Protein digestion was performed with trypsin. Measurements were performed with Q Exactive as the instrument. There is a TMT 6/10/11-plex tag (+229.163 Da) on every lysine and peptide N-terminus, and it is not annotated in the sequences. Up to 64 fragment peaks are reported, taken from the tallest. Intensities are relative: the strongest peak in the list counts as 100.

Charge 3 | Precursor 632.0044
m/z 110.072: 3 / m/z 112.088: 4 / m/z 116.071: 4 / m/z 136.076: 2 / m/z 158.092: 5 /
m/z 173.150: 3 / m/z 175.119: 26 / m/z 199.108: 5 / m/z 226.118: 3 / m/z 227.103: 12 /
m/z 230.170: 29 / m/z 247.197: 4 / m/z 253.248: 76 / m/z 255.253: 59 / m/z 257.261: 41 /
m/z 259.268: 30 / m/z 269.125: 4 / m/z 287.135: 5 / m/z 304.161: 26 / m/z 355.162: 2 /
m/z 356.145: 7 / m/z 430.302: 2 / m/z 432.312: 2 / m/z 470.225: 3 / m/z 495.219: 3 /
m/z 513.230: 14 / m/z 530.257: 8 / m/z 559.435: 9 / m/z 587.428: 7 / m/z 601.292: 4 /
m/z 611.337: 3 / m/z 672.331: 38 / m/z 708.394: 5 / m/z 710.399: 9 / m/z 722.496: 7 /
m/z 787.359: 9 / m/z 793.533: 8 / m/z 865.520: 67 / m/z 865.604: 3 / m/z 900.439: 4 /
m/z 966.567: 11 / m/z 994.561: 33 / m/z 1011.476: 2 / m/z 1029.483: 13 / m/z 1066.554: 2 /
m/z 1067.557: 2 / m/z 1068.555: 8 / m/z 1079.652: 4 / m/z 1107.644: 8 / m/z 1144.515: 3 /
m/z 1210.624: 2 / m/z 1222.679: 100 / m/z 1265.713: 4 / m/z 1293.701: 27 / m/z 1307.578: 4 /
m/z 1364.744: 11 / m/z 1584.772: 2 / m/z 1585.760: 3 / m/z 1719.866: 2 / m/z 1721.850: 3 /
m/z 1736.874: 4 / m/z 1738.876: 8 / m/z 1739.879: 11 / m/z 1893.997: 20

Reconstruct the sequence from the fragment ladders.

The precursor at m/z 632.0044, charge 3+, has a neutral mass of 1892.991 Da.

y series from the C-terminal end, starting value H2O + H+ (19.018):
y1 175.119: +156.101 = R
y2 304.161: +129.042 = E
y4 530.257: +226.096 = a mass that would fit E + P
y5 601.292: +71.035 = A
y6 672.331: +71.039 = A
y7 787.359: +115.028 = D
y8 900.439: +113.080 = L/I
y9 1029.483: +129.044 = E
y10 1144.515: +115.032 = D
y11 1307.578: +163.063 = Y
What is left from the last y ion to MH+: 586.42 = K(+229.16) with the terminal +229.16

Reading the b ions from the N-terminus, with a proton (1.007) as the start:
b1 587.428: +586.421 = K(+229.16) with the terminal +229.16
b3 865.520: +278.092 = a mass that would fit D + Y, or F + M, or M + M(+15.99)
b4 994.561: +129.041 = E
b5 1107.644: +113.083 = L/I
b6 1222.679: +115.035 = D
b7 1293.701: +71.022 = A
b8 1364.744: +71.043 = A

The steps fix KYDELDAA(226.096 Da)ER, where a mass stands for residues that they leave open. Mass does not tell L from I, so L stands for either.

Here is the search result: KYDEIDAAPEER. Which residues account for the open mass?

226.096 = PE (calculated 226.095)
Whole peptide: calculated 1892.989 Da, measured 1892.991.

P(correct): 99%
Interpreted peaks:
- 112.088: immonium R-NH3
- 136.076: immonium Y
- 158.092: y(1)-NH3+
- 175.119: y(1)+
- 199.108: int(PE-CO)
- 227.103: int(PE)
- 230.170: tag ion
- 287.135: y(2)-NH3+
- 304.161: y(2)+
- 355.162: int(DAAP)
- 356.145: int(PEE)
- 513.230: y(4)-NH3+
- 530.257: y(4)+
- 559.435: a(1)+
- 587.428: b(1)+
- 601.292: y(5)+
- 672.331: y(6)+
- 722.496: a(2)+
- 787.359: y(7)+
- 865.520: b(3)+
- 900.439: y(8)+
- 966.567: a(4)+
- 994.561: b(4)+
- 1011.476: y(9)-H2O+
- 1029.483: y(9)+
- 1079.652: a(5)+
- 1107.644: b(5)+
- 1144.515: y(10)+
- 1222.679: b(6)+
- 1265.713: a(7)+
- 1293.701: b(7)+
- 1307.578: y(11)+
- 1364.744: b(8)+
- 1893.997: p+